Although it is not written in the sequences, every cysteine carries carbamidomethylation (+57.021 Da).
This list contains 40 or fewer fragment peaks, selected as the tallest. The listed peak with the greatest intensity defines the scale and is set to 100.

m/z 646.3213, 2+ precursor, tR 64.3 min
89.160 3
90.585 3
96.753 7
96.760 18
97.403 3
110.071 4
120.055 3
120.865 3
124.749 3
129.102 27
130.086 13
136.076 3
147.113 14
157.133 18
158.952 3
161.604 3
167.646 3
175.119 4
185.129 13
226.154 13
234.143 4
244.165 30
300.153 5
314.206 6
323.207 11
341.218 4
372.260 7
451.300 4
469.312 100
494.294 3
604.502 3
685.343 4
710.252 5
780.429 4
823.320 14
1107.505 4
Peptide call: IADNM(ox)FDPPKK (secure, 99%)
Modified residues: oxidation on M5; Calculated monoisotopic mass: 1290.6278 Da; Explained intensity: 66%; Backbone bonds with an ion: 5 of 10; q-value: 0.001; Order not shown by the fragments: I1-A2, N4-D7, P9-K10
Fragment annotation: {"y4": 469.312, "y1-H2O": 129.102, "a2": 157.133, "y1": 147.113, "b7": 823.320, "y1-NH3": 130.086, "internal-PK": 226.154, "b2": 185.129, "internal-PPK": 323.207, "y3": 372.260, "b3": 300.153, "y4-H2O": 451.300, "y9": 1107.505}

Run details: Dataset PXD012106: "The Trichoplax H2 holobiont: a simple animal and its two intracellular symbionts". Taxon: Trichoplax sp. H2. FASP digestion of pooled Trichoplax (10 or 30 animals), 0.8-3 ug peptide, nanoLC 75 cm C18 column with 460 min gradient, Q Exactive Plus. Experimental condition: material: whole animals. For digestion, trypsin was used. These are HCD spectra.